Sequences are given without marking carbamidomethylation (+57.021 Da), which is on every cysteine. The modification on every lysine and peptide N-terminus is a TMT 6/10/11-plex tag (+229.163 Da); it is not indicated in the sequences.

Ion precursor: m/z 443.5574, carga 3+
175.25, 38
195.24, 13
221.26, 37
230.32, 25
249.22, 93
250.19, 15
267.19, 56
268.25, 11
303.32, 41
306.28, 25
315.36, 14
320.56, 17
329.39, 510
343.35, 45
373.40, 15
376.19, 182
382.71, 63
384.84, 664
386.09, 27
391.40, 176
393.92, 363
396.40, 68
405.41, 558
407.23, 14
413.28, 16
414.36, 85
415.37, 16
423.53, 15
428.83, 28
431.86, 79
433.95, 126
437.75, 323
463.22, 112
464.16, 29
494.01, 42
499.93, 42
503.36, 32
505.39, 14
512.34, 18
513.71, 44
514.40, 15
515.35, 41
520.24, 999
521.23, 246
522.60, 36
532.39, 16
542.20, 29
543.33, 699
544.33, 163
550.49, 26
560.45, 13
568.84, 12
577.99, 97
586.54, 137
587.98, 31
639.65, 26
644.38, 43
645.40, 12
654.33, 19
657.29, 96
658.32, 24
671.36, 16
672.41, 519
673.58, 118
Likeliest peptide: IAEEHGCQR
Assignment confidence: firm, 99%
Modified residues: only the fixed ones | Precursor mass error: -0.2 ppm | Intensity explained: 70% | Cleavages seen: 8 of 8 | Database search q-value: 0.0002 | Protein match: Uncharacterized protein (PAPYR_6968, A0ABQ8UDY3) | Location: 104-112 | Residues the ladder does not order: none
Peak assignments:
175.25 y1
303.32 y2
463.22 y3
520.24 y4
657.29 y5
329.39 y5++
393.92 y6++
343.35 b1
414.36 b2
543.33 b3
672.41 b4
405.41 b5++
433.95 b6++
577.99 b8++
515.35 a3
437.75 parent-H2O+++
415.37 b2 iso1
464.16 y3 iso1
521.23 y4 iso1
544.33 b3 iso1
658.32 y5 iso1
673.58 b4 iso1

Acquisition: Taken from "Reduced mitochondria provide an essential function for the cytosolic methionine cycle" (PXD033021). The material is from Paratrimastix pyriformis. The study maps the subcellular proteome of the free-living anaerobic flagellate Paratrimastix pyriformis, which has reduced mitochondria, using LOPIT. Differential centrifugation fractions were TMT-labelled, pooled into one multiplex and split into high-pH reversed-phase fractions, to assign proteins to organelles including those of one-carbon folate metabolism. Recorded for this sample: material: cells; tmt channels: differential centrifugation subcellular fractions (LOPIT). Proteins were digested with trypsin. The peptide ions were fragmented by CID; the mass spectrometer was Orbitrap Fusion. Fragments were measured at unit resolution, so match them within 0.5 m/z.